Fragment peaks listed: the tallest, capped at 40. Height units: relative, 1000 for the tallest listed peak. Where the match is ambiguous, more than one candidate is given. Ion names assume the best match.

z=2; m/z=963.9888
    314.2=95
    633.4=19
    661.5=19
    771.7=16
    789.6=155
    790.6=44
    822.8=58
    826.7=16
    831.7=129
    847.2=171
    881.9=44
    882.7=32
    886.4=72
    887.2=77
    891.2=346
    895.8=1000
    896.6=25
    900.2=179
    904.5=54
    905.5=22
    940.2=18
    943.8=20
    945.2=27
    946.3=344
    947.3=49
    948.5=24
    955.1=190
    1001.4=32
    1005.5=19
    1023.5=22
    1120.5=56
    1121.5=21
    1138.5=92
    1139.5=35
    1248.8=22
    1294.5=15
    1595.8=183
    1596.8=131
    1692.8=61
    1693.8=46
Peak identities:
633.4	y5
904.5	y7
1248.8	y10
1595.8	y13
1692.8	y14
847.2	y14²⁺
895.8	y15²⁺
1023.5	b9
1138.5	b10
891.2	b15²⁺
314.2	b3-H2O
1005.5	b9-H2O
1120.5	b10-H2O
789.6	y13-H2O²⁺ or y6
955.1	precursor-H2O²⁺
905.5	y7+i
1139.5	b10+i
1596.8	y13+i
1693.8	y14+i
Proposed sequence: HPPSFISQEDRPIFEK, probability 0.99
Elemental formula: C88H131N23O26
Monoisotopic mass: 1925.9636 Da
Explained intensity: 68%
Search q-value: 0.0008
Protein match: Probable dipeptidyl peptidase 3 (YOL057W, Q08225)
Residues: 432-447
Taxon: Saccharomyces cerevisiae
Observed mass: 1925.963 Da
Order taken from the database: S4-I6, S7-E9, P12-E15

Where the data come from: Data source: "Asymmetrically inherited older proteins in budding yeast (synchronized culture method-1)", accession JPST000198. The sample is from Saccharomyces cerevisiae. The sample: material: daughter cells; treatment: alpha-factor synchronization; time: one cell cycle after G1 release; fraction: fraction 8. The proteins were cleaved with trypsin. The peptides were measured on LTQ Orbitrap. MS2 resolution: low (0.5 m/z tolerance).